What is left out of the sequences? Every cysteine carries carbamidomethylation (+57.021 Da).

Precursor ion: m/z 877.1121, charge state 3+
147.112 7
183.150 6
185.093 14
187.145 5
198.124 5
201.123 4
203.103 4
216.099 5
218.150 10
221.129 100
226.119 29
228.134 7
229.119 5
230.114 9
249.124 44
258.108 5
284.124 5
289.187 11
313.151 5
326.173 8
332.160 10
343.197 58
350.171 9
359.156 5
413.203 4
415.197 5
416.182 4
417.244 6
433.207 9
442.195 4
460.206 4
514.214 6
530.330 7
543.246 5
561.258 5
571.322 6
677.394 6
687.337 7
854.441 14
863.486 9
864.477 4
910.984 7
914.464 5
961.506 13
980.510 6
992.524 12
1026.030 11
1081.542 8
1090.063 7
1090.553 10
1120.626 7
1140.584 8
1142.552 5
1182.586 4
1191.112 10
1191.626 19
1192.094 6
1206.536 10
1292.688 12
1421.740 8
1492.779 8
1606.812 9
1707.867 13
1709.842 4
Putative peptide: TFTTQETITNAETAKEWFLQAAK (confidence 99%)
Elemental formula: C118H181N29O39 | Calculated monoisotopic mass: 2628.3071 Da | Error: +2.8 ppm | Bond coverage: 20 of 22 | Taxon: Rattus norvegicus
Assigned peaks: 147.112 y1, 185.093 internal-TT-H2O, 201.123 y2-NH3, 203.103 internal-TT, 216.099 internal-TN, 218.150 y2, 221.129 a2, 230.114 internal-TQ, 249.124 b2, 258.108 internal-QE, 289.187 y3, 332.160 b3-H2O, 350.171 b3, 359.156 internal-TQE, 417.244 y4, 433.207 b4-H2O, 460.206 internal-TTQE, 530.330 y5, 561.258 b5-H2O, 677.394 y6, 854.441 y15^2, 863.486 y7, 910.984 y16^2, 961.506 y17^2, 992.524 y8, 1026.030 y18^2, 1081.542 y19-NH3^2, 1090.063 y19^2, 1120.626 y9, 1140.584 y20^2, 1182.586 y21-NH3^2, 1191.112 y21^2, 1292.688 y11, 1421.740 y12, 1492.779 y13, 1606.812 y14, 1707.867 y15

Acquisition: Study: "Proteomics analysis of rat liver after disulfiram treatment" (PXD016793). The sample material stems from Rattus norvegicus. Digestion was done with trypsin. How were the spectra acquired? On Q Exactive, using HCD.